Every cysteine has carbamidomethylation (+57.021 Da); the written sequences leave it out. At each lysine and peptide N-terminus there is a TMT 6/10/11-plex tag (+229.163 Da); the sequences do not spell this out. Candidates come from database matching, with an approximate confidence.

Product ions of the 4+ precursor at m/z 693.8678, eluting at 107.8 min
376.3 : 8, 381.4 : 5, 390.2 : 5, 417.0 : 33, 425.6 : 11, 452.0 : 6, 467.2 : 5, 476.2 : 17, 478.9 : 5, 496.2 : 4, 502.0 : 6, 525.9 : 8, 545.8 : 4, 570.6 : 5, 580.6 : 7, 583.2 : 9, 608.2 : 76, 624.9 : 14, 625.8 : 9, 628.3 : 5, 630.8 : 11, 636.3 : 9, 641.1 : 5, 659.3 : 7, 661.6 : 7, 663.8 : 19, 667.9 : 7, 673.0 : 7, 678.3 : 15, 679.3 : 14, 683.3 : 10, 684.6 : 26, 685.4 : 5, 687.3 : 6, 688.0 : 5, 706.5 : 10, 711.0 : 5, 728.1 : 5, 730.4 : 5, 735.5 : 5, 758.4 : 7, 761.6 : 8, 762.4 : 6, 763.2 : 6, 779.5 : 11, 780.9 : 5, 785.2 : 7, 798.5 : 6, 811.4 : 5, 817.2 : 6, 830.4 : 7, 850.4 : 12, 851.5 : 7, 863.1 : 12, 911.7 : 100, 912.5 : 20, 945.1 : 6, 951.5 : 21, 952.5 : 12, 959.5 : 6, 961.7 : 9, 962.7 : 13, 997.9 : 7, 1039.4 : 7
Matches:
1. LTAYTATPEAIYGTSHVAISPSHR (0.99)
PTMs: only the fixed ones; Chemical formula: C121[13C]4H195N32[15N]O38; Matched intensity: 50%; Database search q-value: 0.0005; Taxon: Homo sapiens; Precursor neutral mass: 2771.442 Da
Fragment matches: y12+++ (417.0), b7++ (476.2), y4+ (496.2), y5+ (583.2), y17+++ (608.2), y12++ (624.9), b4+ or y6-H2O+ (678.3), y13++ (706.5), b5+ (779.5), y15++ (798.5), b6+ (850.4), b6+ isotope (851.5), y16++ (863.1), y17++ (911.7), b7+ (951.5), b7+ isotope (952.5), y18++ (961.7)

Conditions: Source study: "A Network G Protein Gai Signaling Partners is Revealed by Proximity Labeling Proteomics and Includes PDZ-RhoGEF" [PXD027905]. Sample: Homo sapiens. The protein sample was treated with trypsin for digestion. The spectra come from Orbitrap Fusion, and fragmentation was by CID. The fragment scans are low resolution (about ±0.5 m/z).